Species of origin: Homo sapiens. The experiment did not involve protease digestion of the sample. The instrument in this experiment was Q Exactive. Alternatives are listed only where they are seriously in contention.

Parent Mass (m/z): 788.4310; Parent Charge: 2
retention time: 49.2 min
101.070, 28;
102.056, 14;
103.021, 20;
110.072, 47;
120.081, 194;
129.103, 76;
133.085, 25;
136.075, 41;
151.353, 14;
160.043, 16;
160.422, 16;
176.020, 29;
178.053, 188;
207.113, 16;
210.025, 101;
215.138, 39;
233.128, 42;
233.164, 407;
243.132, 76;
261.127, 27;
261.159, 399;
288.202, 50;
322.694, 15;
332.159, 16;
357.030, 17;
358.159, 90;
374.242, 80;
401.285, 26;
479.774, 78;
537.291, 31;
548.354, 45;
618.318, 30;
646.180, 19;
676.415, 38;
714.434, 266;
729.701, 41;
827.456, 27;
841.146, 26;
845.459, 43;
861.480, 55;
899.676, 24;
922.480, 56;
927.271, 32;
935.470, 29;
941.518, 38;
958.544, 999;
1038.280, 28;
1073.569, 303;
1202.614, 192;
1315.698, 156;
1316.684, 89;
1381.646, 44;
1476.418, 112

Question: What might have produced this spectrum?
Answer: FLLEDPANQFLRL
Estimated confidence: confident
Not ruled out: none close

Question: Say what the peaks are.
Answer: immonium Q = 101.070; immonium E = 102.056; immonium F = 120.081; internal LE-CO = 215.138; a2+ = 233.164; internal LE = 243.132; b2+ = 261.159; y2+ = 288.202; internal LED = 358.159; b3+ = 374.242; y3+ = 401.285; y8++ = 479.774; y9++ = 537.291; y4+ = 548.354; b5+ = 618.318; y5+ = 676.415; y7+ = 861.480; y8-NH3+ = 941.518; y8+ = 958.544; y9+ = 1073.569; y10+ = 1202.614; y11+ = 1315.698

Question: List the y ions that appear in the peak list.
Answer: y2, y3, y4, y5, y7, y8, y9, y10 and y11.

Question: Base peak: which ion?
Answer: That's y8+ at m/z 958.544, in other words the last 8 residues (PANQFLRL), charge 1+.